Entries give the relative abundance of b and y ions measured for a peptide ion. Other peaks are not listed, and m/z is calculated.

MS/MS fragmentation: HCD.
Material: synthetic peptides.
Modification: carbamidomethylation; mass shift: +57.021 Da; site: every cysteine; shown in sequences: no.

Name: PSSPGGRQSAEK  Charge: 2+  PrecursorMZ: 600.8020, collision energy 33
147.113	42	y1
185.092	41	b2
272.124	27	b3
276.155	17	y2
347.193	5	y3
434.225	4	y4
463.228	4	b10++
465.244	69	y9++
508.760	89	y10++
527.749	11	b11++
552.276	40	y11++
562.283	6	y5
639.321	4	b7
775.406	4	y7
832.427	10	y8
925.449	9	b10
929.480	100	y9
1016.512	41	y10
1054.491	20	b11
1103.544	39	y11

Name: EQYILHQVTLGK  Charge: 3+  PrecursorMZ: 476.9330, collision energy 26
147.113	4	y1
204.134	10	y2
209.637	1	y4++
258.108	6	b2
259.171	1	y5++
317.218	4	y3
323.200	1	y6++
391.730	41	y7++
418.266	10	y4
421.172	1	b3
448.272	100	y8++
456.732	1	b7++
504.814	51	y9++
506.267	1	b8++
517.334	6	y5
534.256	1	b4
586.345	86	y10++
645.393	16	y6
650.375	1	y11++
782.452	9	y7
895.536	6	y8
1008.620	1	y9

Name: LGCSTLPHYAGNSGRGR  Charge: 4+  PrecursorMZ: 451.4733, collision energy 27
130.085	3	y3+++
171.113	11	b2
175.119	4	y1
232.140	1	y2
323.673	1	y6++
331.143	4	b3
352.183	2	y7++
358.844	3	y10+++
387.702	4	y8++
391.195	25	y11+++
428.890	6	y12+++
462.573	3	y13+++
469.234	16	y9++
491.583	25	y14+++
519.223	2	b5
537.763	10	y10++
544.927	30	y15+++
550.763	1	b10++
563.934	45	y16+++
586.289	100	y11++
642.831	13	y12++
693.355	20	y13++
736.871	34	y14++

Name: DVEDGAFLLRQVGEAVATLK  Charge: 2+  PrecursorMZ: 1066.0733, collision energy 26
147.113	12	y1
215.103	3	b2
260.197	22	y2
361.245	31	y3
432.282	30	y4
531.350	5	y5
602.387	12	y6
672.351	4	b12++
734.299	4	b7
765.383	19	b14++
772.962	3	y14++
788.451	13	y8
800.902	39	b15++
836.991	100	y16++
847.383	3	b8
850.436	17	b16++
885.955	11	b17++
894.504	10	y17++
936.479	12	b18++
959.026	5	y18++
1008.560	27	y19++
1116.568	3	b10
1171.679	5	y11
1244.627	5	b11
1343.695	15	b12
1529.759	21	b14
1600.797	12	b15
1699.865	14	b16
1770.902	12	b17
1871.950	5	b18
1985.034	3	b19

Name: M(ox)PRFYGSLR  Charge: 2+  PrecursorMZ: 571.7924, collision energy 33
175.119	100	y1
432.257	18	y4
449.748	15	y7++
498.275	41	y8++
595.320	32	y5
742.388	65	y6
768.350	11	b6
855.382	31	b7
968.466	33	b8

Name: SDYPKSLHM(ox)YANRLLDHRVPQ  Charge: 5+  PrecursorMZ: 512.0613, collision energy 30
147.076	58	y1
203.066	92	b2
244.129	77	y2
318.682	36	y5++
343.198	10	y3
366.130	14	b3
464.730	13	b8++
494.604	8	y12+++
543.616	25	y13+++
589.302	100	y14+++
624.352	9	y10++
636.358	71	y5
640.981	21	b16+++
656.007	51	y16+++
659.871	31	y11++
698.706	50	y17+++
731.057	56	y18+++
741.402	50	y12++
751.385	8	y6
791.393	14	b7
814.920	19	y13++
883.449	6	y14++
983.507	7	y16++

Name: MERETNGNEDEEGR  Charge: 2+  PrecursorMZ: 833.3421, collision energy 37
175.119	34	y1
232.140	91	y2
261.090	22	b2
361.183	49	y3
417.191	26	b3
490.226	100	y4
531.219	5	b9++
546.234	12	b4
588.733	3	b10++
605.253	32	y5
647.282	7	b5
703.301	49	y12++
734.295	11	y6
761.325	16	b6
767.822	4	y13++
818.346	9	b7
848.338	11	y7
905.360	40	y8
932.389	13	b8
1019.402	32	y9
1061.432	19	b9
1120.450	35	y10
1176.459	85	b10
1249.493	27	y11
1305.501	19	b11
1434.544	15	b12
1491.565	6	b13

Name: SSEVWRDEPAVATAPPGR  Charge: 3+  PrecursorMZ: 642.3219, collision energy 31
175.071	6	b2
175.119	5	y1
213.627	18	y4++
304.114	10	b3
329.193	9	y3
373.185	1	b6++
403.182	5	b4
426.246	100	y4
468.767	1	y10++
495.220	5	b8++
497.283	34	y5
543.746	10	b9++
579.265	18	b10++
598.331	53	y6
628.799	9	b11++
664.318	3	b12++
668.852	1	y13++
669.368	51	y7
745.363	1	b6
761.892	9	y14++
768.436	11	y8
811.426	6	y15++
839.473	4	y9
875.947	5	y16++
936.526	3	y10
989.432	27	b8
1157.522	42	b10
1256.591	11	b11
1327.628	3	b12

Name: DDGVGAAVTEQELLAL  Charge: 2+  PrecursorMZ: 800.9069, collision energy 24
132.102	61	y1
203.139	100	y2
288.083	22	b3
316.223	21	y3
387.151	52	b4
515.210	35	b6
558.350	34	y5
586.247	28	b7
786.363	18	b9
1172.507	54	b12
1285.591	71	b13
1398.675	16	b14

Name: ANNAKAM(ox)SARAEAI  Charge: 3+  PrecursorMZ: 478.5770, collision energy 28
132.102	29	y1
186.087	29	b2
203.139	11	y2
300.130	5	b3
359.171	1	b7++
371.167	2	b4
402.687	1	b8++
432.716	1	y8++
468.234	1	y9++
516.256	1	b10++
532.282	18	y10++
551.775	2	b11++
567.800	38	y11++
570.299	2	b6
616.296	33	b12++
624.822	100	y12++
630.357	3	y6
651.815	34	b13++
681.843	29	y13++
717.389	10	y7
804.367	4	b8
864.424	3	y8
935.461	10	y9
1063.556	1	y10

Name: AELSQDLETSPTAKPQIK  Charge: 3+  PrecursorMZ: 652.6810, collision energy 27
147.113	4	y1
201.087	70	b2
260.197	2	y2
314.171	14	b3
393.248	1	y7++
401.203	7	b4
441.774	16	y8++
485.308	20	y4
535.814	11	y10++
600.335	17	y11++
613.403	4	y5
644.289	2	b6
656.877	19	y12++
684.440	3	y6
714.391	39	y13++
757.373	1	b7
778.420	31	y14++
785.488	2	y7
821.936	100	y15++
878.478	66	y16++
882.541	23	y8
942.999	3	y17++
969.573	9	y9
1070.620	11	y10
1199.663	6	y11
1312.747	1	y12

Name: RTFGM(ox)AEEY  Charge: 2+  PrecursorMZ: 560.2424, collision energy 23
182.081	71	y1
258.156	4	b2
305.144	6	b5++
311.124	18	y2
340.663	7	b6++
405.184	24	b7++
440.166	2	y3
462.246	4	b4
469.705	26	b8++
511.203	3	y4
609.281	28	b5
680.318	35	b6
715.260	1	y6
809.361	81	b7
862.329	1	y7
938.404	100	b8

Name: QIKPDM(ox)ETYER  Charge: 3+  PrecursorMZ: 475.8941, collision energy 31
175.119	43	y1
234.116	4	y3++
242.150	2	b2
284.640	4	y4++
304.162	26	y2
467.225	100	y3
528.719	13	y8++
568.273	94	y4
582.325	3	b5
592.766	19	y9++
697.315	49	y5
844.351	6	y6
959.378	4	y7
1056.430	11	y8

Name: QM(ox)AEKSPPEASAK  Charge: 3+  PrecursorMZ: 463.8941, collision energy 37
147.113	20	y1
218.150	9	y2
276.101	5	b2
301.661	16	y6++
305.182	19	y3
350.187	35	y7++
376.219	34	y4
505.262	22	y5
522.272	7	y10++
602.314	100	y6
699.367	49	y7
786.399	14	y8